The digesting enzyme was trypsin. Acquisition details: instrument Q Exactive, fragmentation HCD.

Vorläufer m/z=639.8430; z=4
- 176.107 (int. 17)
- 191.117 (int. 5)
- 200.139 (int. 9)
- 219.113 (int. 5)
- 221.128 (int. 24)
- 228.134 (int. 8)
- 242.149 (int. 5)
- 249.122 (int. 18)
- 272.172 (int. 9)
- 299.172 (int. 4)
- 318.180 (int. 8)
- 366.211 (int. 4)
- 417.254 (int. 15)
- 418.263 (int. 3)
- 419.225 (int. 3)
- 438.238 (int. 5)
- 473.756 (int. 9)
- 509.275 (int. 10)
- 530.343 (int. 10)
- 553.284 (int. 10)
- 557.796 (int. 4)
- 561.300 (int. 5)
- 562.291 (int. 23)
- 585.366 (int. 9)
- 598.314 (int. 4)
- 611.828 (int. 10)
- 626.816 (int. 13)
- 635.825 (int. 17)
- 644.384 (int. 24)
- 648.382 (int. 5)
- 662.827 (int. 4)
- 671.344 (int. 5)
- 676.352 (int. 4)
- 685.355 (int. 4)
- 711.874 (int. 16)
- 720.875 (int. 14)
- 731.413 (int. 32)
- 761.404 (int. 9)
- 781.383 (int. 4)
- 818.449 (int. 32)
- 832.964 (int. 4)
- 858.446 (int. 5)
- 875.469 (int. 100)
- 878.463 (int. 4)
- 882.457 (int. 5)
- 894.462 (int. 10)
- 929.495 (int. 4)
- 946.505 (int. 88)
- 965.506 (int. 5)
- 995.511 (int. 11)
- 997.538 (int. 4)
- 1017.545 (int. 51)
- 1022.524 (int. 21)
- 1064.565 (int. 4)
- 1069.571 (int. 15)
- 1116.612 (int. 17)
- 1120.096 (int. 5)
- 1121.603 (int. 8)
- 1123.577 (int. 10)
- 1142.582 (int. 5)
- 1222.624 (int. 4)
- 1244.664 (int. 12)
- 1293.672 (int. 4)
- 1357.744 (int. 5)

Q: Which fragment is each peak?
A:
191.117 internal AF-CO
200.139 internal QV-CO
219.113 internal AF
221.128 internal FT-CO
228.134 internal QV
242.149 internal IQ
249.122 internal FT
299.172 internal QVA
318.180 b3
366.211 y5²⁺
417.254 y2
419.225 b4
438.238 y7²⁺
473.756 y8²⁺
509.275 y9²⁺
530.343 y3
644.384 y4
711.874 b14-H2O²⁺
720.875 b14²⁺
731.413 y5
761.404 b15-H2O²⁺
818.449 y6
832.964 y15²⁺
858.446 y7-NH3
875.469 y7
929.495 y8-NH3
946.505 y8
997.538 y18²⁺
1017.545 y9
1069.571 y20²⁺
1116.612 y10
1120.096 y21²⁺
1244.664 y11
1357.744 y12

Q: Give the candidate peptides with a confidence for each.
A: VAFTGSTEVGHLIQVAAGSSNLK[GG]R (0.99)

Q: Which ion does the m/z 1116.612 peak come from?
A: The peak at m/z 1116.612 is assigned to y10, which represents the last 10 residues (VAAGSSNLKR), charge 1+.